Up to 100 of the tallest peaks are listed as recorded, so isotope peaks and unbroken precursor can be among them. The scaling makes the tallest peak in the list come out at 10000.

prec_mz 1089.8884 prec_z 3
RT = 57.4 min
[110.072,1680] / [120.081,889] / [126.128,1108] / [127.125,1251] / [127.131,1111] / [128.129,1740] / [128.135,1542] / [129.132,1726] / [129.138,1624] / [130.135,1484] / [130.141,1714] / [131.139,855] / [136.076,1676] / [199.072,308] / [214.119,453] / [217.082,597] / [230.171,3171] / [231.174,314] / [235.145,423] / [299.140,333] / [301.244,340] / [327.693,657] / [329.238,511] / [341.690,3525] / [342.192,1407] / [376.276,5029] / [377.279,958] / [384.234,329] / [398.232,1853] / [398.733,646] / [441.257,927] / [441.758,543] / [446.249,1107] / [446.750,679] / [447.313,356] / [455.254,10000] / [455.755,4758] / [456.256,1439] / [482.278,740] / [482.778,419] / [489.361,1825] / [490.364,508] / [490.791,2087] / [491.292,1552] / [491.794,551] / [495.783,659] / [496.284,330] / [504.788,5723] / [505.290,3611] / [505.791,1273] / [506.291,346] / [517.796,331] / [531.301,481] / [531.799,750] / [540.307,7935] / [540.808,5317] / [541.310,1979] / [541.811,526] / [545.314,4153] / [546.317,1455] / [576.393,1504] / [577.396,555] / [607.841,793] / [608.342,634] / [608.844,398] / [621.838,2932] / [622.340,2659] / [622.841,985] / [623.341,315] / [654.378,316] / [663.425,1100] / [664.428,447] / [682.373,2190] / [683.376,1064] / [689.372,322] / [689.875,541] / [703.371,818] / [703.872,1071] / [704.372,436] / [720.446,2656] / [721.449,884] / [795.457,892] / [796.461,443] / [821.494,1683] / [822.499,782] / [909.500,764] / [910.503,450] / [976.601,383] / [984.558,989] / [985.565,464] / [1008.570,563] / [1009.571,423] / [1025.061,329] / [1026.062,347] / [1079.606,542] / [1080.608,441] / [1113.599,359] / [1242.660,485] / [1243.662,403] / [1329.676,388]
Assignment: (+229.16)-VTDHLNVAYYVADTFSEEYTGSSLK(+229.16) - very strong, 99%
Monoisotopic mass: 3266.6389 Da | Share of listed intensity explained: 90% | Bond coverage: 18 of 24 | Neutral mass: 3266.643 Da
Peaks accounted for:
ion	m/z
b6 2+	455.254
b8 2+	540.307
b7 2+	504.788
b8 2+ M+1	540.808
y1	376.276
b6 2+ M+1	455.755
b3	545.314
b7 2+ M+1	505.290
b4 2+	341.690
tag ion	230.171
b9 2+	621.838
b9 2+ M+1	622.340
y5	720.446
b4	682.373
b8 2+ M+2	541.310
b5 2+	398.232
y2	489.361
reporter	128.129
reporter	129.132
reporter	130.141
y6	821.494
imm. H	110.072
imm. Y	136.076
reporter	129.138
reporter	128.135
y3	576.393
reporter	130.135
b3 M+1	546.317
b6 2+ M+2	456.256
b4 2+ M+1	342.192
b7 2+ M+2	505.791
reporter	127.125
reporter	127.131
reporter	126.128
b6-H2O 2+	446.249
y4	663.425
b10 2+ M+1	703.872
b4 M+1	683.376
y7	984.558
b9 2+ M+2	622.841
y1 M+1	377.279
b5	795.457
imm. F	120.081
y5 M+1	721.449
reporter	131.139
b10 2+	703.371
y6 M+1	822.499
b6	909.500
b8-NH3 2+	531.799
b6-H2O 2+ M+1	446.750
b7-H2O 2+	495.783
b5 2+ M+1	398.733
internal TD	217.082
b7	1008.570
y3 M+1	577.396
b8	1079.606
b8 2+ M+3	541.811
b1	329.238
y2 M+1	490.364
b9	1242.660
b8-H2O 2+	531.301
y7 M+1	985.565
internal NV	214.119
b6 M+1	910.503
y4 M+1	664.428
b5 M+1	796.461
b8 M+1	1080.608
b10 2+ M+2	704.372
b7 M+1	1009.571
b9 M+1	1243.662
y10	1329.676
y8	1113.599
b7 2+ M+3	506.291
a1	301.244
b7-H2O 2+ M+1	496.284
a4	654.378
b9 2+ M+3	623.341
tag ion M+1	231.174
internal TD-H2O	199.072

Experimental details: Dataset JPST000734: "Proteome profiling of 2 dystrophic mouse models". Sample from Mus musculus. The sample: strain: C57BL/6 background; material: tibialis anterior muscle; health: mixed: healthy and Duchenne muscular dystrophy models; multiplexed genotypes: wild type, mdx, mdx52 (3 mice each); fraction: IEF fraction 36. Peptides were generated by digestion with trypsin. How were the spectra acquired? On Q Exactive, using HCD.